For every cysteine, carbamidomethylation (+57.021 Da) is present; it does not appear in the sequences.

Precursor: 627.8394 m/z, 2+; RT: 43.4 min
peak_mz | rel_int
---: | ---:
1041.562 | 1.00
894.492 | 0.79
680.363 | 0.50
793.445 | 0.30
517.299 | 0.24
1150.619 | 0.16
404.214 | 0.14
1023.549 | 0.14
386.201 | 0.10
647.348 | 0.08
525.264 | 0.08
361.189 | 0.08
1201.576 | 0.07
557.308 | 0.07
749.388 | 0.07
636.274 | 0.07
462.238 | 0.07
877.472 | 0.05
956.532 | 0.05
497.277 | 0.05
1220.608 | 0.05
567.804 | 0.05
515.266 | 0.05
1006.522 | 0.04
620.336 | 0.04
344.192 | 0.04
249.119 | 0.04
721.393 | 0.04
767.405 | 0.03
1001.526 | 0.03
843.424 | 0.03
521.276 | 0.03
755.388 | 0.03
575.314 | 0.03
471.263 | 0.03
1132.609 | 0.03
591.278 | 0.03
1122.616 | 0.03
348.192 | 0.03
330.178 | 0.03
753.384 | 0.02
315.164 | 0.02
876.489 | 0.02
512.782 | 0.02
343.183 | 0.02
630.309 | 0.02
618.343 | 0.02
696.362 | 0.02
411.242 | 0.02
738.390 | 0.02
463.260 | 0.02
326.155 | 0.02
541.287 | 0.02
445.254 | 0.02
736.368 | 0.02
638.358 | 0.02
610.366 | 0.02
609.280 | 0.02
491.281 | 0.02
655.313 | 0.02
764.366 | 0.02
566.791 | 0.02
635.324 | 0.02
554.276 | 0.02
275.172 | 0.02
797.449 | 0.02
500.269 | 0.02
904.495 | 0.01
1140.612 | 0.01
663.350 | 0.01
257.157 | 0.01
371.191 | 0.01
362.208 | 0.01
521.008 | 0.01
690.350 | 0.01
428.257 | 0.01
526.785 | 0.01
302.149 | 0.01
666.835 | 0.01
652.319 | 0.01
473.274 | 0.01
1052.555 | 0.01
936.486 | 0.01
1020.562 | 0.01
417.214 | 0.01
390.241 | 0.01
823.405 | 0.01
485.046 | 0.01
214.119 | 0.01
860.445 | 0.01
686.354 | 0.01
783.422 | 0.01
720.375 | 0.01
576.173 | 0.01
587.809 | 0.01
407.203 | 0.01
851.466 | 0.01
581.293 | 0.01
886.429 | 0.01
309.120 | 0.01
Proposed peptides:
  NVFTLYLEQK | 0.99
Monoisotopic mass: 1253.6656 Da
Precursor error: -1.1 ppm
Backbone bonds with an ion: 7 of 9
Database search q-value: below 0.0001
From protein: Ferric uptake regulation protein (SAMN05444388_10640, A0A1M5PTG4)
Taxon: Flavobacterium johnsoniae
Order taken from the database: N1-V2, Q9-K10
Explained peaks: {"y_2 +QK": 275.17, "y_3 +E": 404.21, "y_4 +L": 517.30, "y_5 +Y": 680.36, "y_6 +L": 793.45, "y_7 +T": 894.49, "y_8 +F": 1041.56, "b_2 +NV": 214.12, "b_3 +F": 361.19, "b_4 +T": 462.24, "b_5 +L": 575.31, "b_6 +Y": 738.39, "b_7 +L": 851.47, "y_3-H2O": 386.20, "y_4-NH3": 500.27, "y_7-H2O": 876.49, "y_7-NH3": 877.47, "y_8-H2O": 1023.55, "y_9-H2O": 1122.62, "b_5-H2O": 557.31, "b_6-H2O": 720.38, "internal-VFT": 348.19, "internal-FTL": 362.21, "internal-LEQ": 371.19, "internal-LYL": 390.24}

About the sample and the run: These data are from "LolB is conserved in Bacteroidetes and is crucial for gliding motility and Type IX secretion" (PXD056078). This sample is of Flavobacterium johnsoniae origin. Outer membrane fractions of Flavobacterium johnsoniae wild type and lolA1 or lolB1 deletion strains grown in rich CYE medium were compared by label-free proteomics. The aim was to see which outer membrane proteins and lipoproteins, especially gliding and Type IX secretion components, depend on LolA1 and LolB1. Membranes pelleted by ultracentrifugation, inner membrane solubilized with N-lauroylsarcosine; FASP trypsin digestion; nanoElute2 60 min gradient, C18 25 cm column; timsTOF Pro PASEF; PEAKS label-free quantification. Enzymatic digestion was performed using trypsin. Measured on timsTOF Pro.